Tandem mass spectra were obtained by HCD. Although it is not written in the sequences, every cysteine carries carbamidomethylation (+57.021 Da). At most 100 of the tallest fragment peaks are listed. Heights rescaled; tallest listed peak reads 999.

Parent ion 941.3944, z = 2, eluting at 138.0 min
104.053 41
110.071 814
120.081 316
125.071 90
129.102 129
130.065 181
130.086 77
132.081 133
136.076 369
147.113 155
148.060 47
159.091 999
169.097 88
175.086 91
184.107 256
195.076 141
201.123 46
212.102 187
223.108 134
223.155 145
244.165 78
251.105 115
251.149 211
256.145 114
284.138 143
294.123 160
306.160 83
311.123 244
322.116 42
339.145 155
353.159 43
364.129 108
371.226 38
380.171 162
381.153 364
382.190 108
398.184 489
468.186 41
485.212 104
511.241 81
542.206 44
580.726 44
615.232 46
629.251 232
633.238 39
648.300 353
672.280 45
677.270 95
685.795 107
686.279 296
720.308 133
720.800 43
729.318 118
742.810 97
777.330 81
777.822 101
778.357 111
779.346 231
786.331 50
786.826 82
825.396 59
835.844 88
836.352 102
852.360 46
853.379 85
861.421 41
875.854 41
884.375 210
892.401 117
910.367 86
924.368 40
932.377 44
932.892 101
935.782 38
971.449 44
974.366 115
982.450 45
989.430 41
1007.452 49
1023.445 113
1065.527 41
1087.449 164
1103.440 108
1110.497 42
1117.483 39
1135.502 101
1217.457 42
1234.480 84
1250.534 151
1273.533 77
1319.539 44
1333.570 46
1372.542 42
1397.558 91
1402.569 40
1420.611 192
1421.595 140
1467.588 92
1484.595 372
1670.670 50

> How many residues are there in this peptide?
The peptide has 15 residues.

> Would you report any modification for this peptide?
Yes, it carries oxidation on M5.

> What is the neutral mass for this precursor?
Computed: 1880.774 Da. Method: (m/z − 1.00728) × 2.

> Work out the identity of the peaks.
{"imm M": 104.053, "imm H": 110.071, "imm Y": 136.076, "y1": 148.060, "imm W": 159.091, "a2": 184.107, "b2-NH3": 195.076, "IS internal": 201.123, "b2": 212.102, "HI-CO internal": 223.155, "HI internal": 251.149, "PW-CO internal": 256.145, "PW internal": 284.138, "y2": 311.123, "b3-H2O": 380.171, "b3-NH3": 381.153, "LMH internal": 382.190, "b3": 398.184, "b4-NH3": 468.186, "b4": 485.212, "y4": 511.241, "b5-NH3": 615.232, "y5": 648.300, "b11-H2O++": 677.270, "b11++": 686.279, "b12++": 742.810, "b13-H2O++": 777.330, "b13-NH3++": 777.822, "y6": 779.346, "b13++": 786.331, "b13++ 13C": 786.826, "y13++": 835.844, "y13++ 13C": 836.352, "y14-NH3++": 875.854, "y14++": 884.375, "precursor-H2O++": 932.377, "precursor-NH3++": 932.892, "y8-NH3": 989.430, "b9": 1103.440, "y9-H2O": 1117.483, "y9": 1135.502, "b10-NH3": 1217.457, "b10": 1234.480, "y10": 1250.534, "y11-CH4SO": 1333.570, "y11": 1397.558, "b12-NH3": 1467.588, "y12": 1484.595, "y13": 1670.670}

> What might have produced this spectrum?
NPWSM[Oxidation]DENLMHISYE
P(correct): 0.99

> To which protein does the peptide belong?
Argininosuccinate synthase (ASS1, P00966), residues 177 to 191.